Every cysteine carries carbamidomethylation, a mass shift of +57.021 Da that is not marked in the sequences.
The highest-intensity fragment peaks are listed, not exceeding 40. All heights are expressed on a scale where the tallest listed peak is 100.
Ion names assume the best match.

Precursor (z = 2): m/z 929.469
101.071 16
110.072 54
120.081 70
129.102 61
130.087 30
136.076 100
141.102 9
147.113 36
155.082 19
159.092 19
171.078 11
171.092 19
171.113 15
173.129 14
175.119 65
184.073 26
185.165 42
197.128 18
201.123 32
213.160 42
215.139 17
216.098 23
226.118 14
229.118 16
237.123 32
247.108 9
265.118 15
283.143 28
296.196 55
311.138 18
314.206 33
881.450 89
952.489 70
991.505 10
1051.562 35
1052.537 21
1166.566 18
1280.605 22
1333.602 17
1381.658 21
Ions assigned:
mz,ion
175.119,y1
881.450,y7
952.489,y8
1051.562,y9
1166.566,y10
1280.605,y11
1381.658,y12
213.160,b2
314.206,b3
296.196,b3-H2O
185.165,a2
171.113,internal VA
197.128,internal LT-H2O
215.139,internal LT
216.098,internal TN
237.123,internal TY-CO
247.108,internal TY-H2O
265.118,internal TY
283.143,internal FY-CO
311.138,internal FY
120.081,imm(F)
136.076,imm(Y)
Suggested sequence: VLTYTNDVAPFYGLER
Certainty: firm
Lower-ranked matches: nothing close
Theoretical neutral mass: 1856.9309 Da | Intensity explained: 66% | Bonds covered: 9 of 15 | Measured neutral mass: 1856.923 Da | Order not shown by the fragments: V1-L2, P10-E15

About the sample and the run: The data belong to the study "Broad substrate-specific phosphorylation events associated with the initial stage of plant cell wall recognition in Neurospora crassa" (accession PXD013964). Material from Neurospora crassa was analysed. For digestion, trypsin was used. What were the spectra measured on? Q Exactive.